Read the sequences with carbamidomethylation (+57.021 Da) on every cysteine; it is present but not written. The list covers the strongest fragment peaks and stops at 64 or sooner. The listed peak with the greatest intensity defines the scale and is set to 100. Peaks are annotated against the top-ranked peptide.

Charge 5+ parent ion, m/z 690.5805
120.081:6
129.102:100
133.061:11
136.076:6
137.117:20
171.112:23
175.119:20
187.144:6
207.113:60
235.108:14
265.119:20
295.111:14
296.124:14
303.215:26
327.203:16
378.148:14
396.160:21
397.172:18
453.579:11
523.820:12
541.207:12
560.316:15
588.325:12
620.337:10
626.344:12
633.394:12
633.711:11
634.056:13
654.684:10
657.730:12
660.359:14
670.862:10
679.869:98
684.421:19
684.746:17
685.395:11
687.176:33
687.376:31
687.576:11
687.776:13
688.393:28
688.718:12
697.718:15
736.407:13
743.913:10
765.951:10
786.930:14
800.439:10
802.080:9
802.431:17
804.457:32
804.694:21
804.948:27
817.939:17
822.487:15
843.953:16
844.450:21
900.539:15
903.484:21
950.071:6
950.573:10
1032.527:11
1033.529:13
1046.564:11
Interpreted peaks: 175.12 y(1), 303.22 y(2), 560.32 y(4), 802.43 y(6), 903.48 y(7), 1032.53 y(8), 679.87 y(11) 2+, 453.58 y(11) 3+, 736.41 y(12) 2+, 786.93 y(13) 2+, 843.95 y(14) 2+, 844.45 y(21) 3+, 235.11 b(2), 523.82 b(9) 2+, 817.94 b(14) 2+, 588.33 b(15) 3+, 626.34 b(16) 3+, 697.72 b(18) 3+, 670.86 y(11)-H2O 2+, 900.54 b(8)-H2O, 207.11 a(2), 687.18 precursor-NH3 5+, 327.20 internal PTK, 120.08 immonium F, 687.38 precursor-NH3 5+ isotope, 687.58 precursor-NH3 5+ 2nd isotope, 687.78 precursor-NH3 5+ 3rd isotope, 1033.53 y(8) isotope
Likeliest peptide: SFDKAKLKKTETQEKNTLPTKETIEQEKR [99%]
Monoisotopic mass: 3447.8573 Da; Precursor mass error: +2.6 ppm; Share of listed intensity explained: 48%; Backbone bonds with an ion: 14 of 28; From protein: Thymosin beta-10 (TMSB10, P63313); Position in protein: 12-40; Protein's organism: Homo sapiens

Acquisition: Taxonomy: Homo sapiens. Sample conditions: strain: MCF-7; material: cell lysate; method: SILAC, Q Exactive; silac pair: MCF-7 vs MCF-7 control. The technique used to fragment the peptides was HCD.